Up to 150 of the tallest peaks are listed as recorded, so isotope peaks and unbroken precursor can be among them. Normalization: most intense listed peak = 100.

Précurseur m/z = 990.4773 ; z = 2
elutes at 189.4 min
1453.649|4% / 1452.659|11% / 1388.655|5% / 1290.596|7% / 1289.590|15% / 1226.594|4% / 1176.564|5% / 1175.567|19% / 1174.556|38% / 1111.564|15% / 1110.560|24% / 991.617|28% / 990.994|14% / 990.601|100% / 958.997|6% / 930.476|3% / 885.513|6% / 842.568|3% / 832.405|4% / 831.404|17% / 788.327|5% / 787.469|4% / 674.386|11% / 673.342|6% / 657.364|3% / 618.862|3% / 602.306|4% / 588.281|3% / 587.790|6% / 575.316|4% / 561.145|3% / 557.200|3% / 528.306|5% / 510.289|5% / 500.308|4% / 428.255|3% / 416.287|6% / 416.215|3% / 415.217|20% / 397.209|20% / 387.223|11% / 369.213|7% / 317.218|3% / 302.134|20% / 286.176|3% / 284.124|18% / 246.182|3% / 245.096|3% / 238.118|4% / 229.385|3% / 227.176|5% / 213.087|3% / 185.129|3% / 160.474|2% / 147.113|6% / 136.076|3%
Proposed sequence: ETALLYDPM[Oxidation]VSAAGNQQR
Match confidence: 0.99
Other possibilities: none found
Mods: oxidation on M9
Monoisotopic mass: 1978.9418 Da
Intensity explained: 55%
Bond coverage: 9 of 17
Peak identities: y5 (602.306); y6 (673.342); y8 (831.404); y9 (930.476); y11 (1174.556); y11^2 (587.790); y12 (1289.590); y13 (1452.659); b3 (302.134); b4 (415.217); b5 (528.306); y11-CH4SO (1110.560); y13-CH4SO (1388.655); b2-H2O (213.087); b3-H2O (284.124); b4-H2O (397.209); b5-H2O (510.289); a4 (387.223); a5 (500.308); int AL (185.129); int LL (227.176); int PM[Oxidation] (245.096); int TAL (286.176); imm(Y) (136.076); y8 isotope (832.405); y11-CH4SO isotope (1111.564); y11 isotope (1175.567); y11 2nd isotope (1176.564); y12 isotope (1290.596)

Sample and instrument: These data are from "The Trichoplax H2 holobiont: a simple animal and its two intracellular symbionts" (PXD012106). The sample derives from Trichoplax sp. H2. The sample: material: whole animals. Cleavage enzyme: trypsin. Precursors were fragmented using HCD; instrument: Q Exactive.